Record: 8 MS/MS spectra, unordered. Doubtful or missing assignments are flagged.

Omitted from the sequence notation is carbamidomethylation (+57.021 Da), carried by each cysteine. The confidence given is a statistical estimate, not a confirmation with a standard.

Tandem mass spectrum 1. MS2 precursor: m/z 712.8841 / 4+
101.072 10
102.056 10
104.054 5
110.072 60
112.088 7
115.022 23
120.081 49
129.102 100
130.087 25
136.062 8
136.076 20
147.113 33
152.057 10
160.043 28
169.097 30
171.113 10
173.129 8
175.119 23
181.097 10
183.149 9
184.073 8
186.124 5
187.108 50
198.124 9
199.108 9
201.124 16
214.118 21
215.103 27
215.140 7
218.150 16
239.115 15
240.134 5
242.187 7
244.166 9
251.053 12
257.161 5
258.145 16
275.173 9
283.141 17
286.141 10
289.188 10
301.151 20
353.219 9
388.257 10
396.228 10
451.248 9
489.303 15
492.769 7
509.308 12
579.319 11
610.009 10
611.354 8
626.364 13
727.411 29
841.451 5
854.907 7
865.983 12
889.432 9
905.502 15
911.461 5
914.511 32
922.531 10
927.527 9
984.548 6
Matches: unassigned

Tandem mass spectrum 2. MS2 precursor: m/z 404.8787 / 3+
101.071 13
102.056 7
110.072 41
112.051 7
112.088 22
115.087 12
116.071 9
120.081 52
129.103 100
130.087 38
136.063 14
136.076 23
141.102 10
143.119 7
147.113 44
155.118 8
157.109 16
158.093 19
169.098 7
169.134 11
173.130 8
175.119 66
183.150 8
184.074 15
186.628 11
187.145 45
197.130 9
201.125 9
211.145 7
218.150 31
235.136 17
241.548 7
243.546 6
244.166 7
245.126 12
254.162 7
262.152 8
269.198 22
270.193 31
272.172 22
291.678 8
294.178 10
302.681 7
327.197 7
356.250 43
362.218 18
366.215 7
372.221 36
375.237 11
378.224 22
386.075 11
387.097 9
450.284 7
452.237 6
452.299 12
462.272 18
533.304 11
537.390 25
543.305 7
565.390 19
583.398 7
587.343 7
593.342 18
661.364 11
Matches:
1) RRSS[Phospho]LASLSR (50%)
2) RRS[Phospho]SLASLSR (45%)
Peak annotations under the best match:
175.119 y1
262.152 y2
375.237 y3
462.272 y4
533.304 y5
157.109 b2++
158.093 y1-NH3
245.126 y2-NH3
235.136 b4-H3PO4++
291.678 b5-H3PO4++
327.197 b6-H3PO4++
372.221 prec-H3PO4+++
112.088 imm. R-NH3

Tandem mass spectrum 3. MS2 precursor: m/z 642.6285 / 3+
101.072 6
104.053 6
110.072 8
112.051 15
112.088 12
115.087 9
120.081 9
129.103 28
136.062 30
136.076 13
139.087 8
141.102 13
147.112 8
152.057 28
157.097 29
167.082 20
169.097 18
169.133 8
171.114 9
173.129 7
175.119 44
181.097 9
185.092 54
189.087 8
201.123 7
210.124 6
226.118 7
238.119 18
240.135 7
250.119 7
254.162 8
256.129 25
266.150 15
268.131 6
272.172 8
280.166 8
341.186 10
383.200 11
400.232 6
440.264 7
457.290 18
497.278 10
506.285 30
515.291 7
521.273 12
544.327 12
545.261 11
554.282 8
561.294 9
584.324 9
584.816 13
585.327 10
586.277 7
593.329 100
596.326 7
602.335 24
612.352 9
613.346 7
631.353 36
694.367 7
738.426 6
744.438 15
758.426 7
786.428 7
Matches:
1) SPAPS[Phospho]VPTS[Phospho]PTLSSPGKR (40%)
2) SPAPSVPT[Phospho]S[Phospho]PTLSSPGKR (30%)
3) S[Phospho]PAPSVPTS[Phospho]PTLSSPGKR (15%)
Peak annotations under the best match:
175.119 y1
457.290 y4
544.327 y5
631.353 y6
744.438 y7
185.092 b2
256.129 b3
440.264 y4-NH3
613.346 y6-H2O
506.285 y10-H3PO4++
167.082 b2-H2O
238.119 b3-H2O
521.273 b6-H3PO4
157.097 a2
266.150 internal PAP
112.088 imm. R-NH3

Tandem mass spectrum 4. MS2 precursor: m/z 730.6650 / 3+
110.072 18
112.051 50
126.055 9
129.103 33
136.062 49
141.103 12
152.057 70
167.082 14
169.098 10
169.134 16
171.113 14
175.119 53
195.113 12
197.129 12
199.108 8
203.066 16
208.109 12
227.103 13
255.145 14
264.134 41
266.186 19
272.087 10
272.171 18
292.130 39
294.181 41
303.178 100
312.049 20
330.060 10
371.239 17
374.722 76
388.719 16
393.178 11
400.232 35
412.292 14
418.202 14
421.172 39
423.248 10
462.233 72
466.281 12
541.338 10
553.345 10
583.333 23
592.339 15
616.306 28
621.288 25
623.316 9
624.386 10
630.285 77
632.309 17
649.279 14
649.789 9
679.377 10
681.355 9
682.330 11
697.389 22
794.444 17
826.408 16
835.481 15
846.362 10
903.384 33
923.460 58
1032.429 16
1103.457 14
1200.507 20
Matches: no reliable match

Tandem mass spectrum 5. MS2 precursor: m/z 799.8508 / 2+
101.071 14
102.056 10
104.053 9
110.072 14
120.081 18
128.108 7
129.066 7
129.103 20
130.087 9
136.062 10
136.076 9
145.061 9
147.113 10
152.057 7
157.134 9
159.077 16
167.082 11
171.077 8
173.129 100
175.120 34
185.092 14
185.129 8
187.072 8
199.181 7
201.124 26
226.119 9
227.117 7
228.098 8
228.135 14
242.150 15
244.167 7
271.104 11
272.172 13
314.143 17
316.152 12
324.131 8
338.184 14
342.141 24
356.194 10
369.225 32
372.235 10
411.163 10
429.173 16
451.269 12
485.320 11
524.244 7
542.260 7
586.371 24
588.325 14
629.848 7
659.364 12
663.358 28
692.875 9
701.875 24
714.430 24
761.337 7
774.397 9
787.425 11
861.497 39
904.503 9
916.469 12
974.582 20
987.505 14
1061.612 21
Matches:
1) SGGS[Phospho]ASLFQTLS[Phospho]RK (65%)
2) S[Phospho]GGSASLFQTLS[Phospho]RK (20%)
3) SGGSAS[Phospho]LFQTLS[Phospho]RK (10%)
Peak annotations under the best match:
147.113 y1
145.061 b2
129.103 y1-H2O
130.087 y1-NH3
372.235 y3-H3PO4
485.320 y4-H3PO4
586.371 y5-H3PO4
714.430 y6-H3PO4
861.497 y7-H3PO4
974.582 y8-H3PO4
1061.612 y9-H3PO4
271.104 b4-H3PO4
342.141 b5-H3PO4
429.173 b6-H3PO4
542.260 b7-H3PO4
101.071 imm. Q
120.081 imm. F

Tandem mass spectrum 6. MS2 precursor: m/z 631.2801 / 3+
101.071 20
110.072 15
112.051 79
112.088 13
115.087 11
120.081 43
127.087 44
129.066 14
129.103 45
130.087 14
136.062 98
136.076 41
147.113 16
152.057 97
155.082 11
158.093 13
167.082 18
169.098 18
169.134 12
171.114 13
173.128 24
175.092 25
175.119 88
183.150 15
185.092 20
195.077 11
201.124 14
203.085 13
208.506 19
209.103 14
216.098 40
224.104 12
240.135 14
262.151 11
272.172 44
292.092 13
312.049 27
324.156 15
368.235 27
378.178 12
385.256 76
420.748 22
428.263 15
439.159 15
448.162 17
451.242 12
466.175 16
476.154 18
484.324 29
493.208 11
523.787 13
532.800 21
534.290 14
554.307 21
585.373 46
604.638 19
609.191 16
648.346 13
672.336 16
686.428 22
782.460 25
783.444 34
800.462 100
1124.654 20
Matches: none found

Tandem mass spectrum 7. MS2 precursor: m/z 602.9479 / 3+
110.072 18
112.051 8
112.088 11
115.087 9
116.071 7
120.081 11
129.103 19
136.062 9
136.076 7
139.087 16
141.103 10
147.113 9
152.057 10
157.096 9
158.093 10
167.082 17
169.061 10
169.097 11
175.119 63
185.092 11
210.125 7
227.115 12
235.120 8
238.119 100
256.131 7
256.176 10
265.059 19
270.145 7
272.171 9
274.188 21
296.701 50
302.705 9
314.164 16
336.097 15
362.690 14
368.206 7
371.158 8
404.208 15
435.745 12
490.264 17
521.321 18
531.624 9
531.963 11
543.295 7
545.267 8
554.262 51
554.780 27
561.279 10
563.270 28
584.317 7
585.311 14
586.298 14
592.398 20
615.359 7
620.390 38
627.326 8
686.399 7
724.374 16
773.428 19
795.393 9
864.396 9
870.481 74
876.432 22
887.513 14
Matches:
1) RVPVS[Phospho]VPST[Phospho]PHSEVR (80%)
2) RVPVS[Phospho]VPS[Phospho]TPHSEVR (10%)
3) RVPVSVPS[Phospho]T[Phospho]PHSEVR (5%)
Peak annotations under the best match:
175.119 y1
274.188 y2
490.264 y4
627.326 y5
314.164 y5++
724.374 y6
362.690 y6++
256.176 b2
158.093 y1-NH3
404.208 y7-H3PO4++
120.081 b2-NH3++
521.321 b5-H3PO4
620.390 b6-H3PO4
110.072 imm. H
112.088 imm. R-NH3

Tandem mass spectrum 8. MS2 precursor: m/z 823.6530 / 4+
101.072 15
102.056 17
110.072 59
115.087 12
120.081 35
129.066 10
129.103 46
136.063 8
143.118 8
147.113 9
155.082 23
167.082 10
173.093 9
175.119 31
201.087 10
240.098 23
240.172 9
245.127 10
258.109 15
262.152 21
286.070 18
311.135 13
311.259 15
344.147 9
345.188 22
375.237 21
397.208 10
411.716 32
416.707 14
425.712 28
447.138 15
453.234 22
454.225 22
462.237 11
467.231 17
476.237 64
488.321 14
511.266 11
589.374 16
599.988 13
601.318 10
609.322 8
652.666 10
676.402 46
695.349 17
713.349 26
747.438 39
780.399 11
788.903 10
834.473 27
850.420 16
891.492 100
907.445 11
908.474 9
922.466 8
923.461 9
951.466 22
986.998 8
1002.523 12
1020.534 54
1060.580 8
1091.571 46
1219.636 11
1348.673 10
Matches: unknown

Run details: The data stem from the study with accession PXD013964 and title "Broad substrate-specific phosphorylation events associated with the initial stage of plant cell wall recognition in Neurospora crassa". Species sampled: Neurospora crassa. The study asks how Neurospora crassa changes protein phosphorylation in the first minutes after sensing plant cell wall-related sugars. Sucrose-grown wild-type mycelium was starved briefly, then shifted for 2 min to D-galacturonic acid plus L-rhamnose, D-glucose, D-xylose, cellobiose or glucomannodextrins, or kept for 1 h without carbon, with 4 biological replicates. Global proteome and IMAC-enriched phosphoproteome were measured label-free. Which instrument? Q Exactive.